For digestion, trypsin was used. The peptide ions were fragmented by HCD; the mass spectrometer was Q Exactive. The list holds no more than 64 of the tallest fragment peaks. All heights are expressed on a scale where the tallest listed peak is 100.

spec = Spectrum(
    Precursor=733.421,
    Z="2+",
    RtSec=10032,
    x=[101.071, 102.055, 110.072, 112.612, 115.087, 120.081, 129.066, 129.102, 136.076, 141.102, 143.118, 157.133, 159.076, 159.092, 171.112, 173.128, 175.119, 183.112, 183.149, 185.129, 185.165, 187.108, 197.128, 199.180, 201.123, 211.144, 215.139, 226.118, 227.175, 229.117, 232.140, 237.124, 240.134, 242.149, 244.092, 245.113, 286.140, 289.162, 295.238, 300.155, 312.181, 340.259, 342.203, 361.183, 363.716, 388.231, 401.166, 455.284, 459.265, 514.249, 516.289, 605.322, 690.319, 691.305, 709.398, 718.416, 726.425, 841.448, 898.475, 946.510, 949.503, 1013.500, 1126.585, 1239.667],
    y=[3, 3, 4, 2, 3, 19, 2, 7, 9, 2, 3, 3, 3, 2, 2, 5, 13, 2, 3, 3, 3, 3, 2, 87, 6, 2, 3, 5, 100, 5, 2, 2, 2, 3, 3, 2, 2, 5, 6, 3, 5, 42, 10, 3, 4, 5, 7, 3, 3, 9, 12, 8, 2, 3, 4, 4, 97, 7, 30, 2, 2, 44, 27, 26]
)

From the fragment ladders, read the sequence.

Precursor neutral mass is 1464.827 Da (m/z 733.421, charge state 2+).

y ions: C-terminus first, starting mass water plus a proton (19.018):
y1 175.119: +156.101 = R
y2 289.162: +114.043 = N
y3 388.231: +99.069 = V
y4 459.265: +71.034 = A
y5 516.289: +57.024 = G
y7 726.425: +210.136 = a gap that fits L/I + P (order open)
y8 841.448: +115.023 = D
y9 898.475: +57.027 = G
y10 1013.500: +115.025 = D
y11 1126.585: +113.085 = L/I
y12 1239.667: +113.082 = L/I
From the last y ion up to MH+: 226.17 = possibly L/I + L/I

b fragments, read from the N-terminus, starting with one proton (1.007):
b2 227.175: +226.168 = possibly L/I + L/I
b3 340.259: +113.084 = L/I

Combined: <226.168>LLDGD<210.136>GAVNR. These steps give only the mass of each gap. Read L as L or I.

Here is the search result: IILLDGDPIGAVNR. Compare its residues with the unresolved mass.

II weighs 226.168, for the gap of 226.168.
PI weighs 210.137, for the gap of 210.136.
Calculated mass 1464.830 Da; observed 1464.827 Da.

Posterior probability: 0.99
Peak labels: 101.071 [internal GA-CO] | 129.066 [internal GA] | 143.118 [internal IG-CO] | 171.112 [internal IG] | 175.119 [y1] | 183.149 [internal PI-CO] | 199.180 [a2] | 201.123 [internal LD-CO] | 211.144 [internal PI] | 227.175 [b2] | 229.117 [internal LD] | 242.149 [internal IGA] | 286.140 [internal LDG] | 289.162 [y2] | 340.259 [b3] | 342.203 [internal LLD] | 363.716 [y7^2+] | 388.231 [y3] | 401.166 [internal LDGD] | 455.284 [internal ILLD] | 459.265 [y4] | 516.289 [y5] | 709.398 [y7-NH3] | 726.425 [y7] | 841.448 [y8] | 898.475 [y9] | 1013.500 [y10] | 1126.585 [y11] | 1239.667 [y12]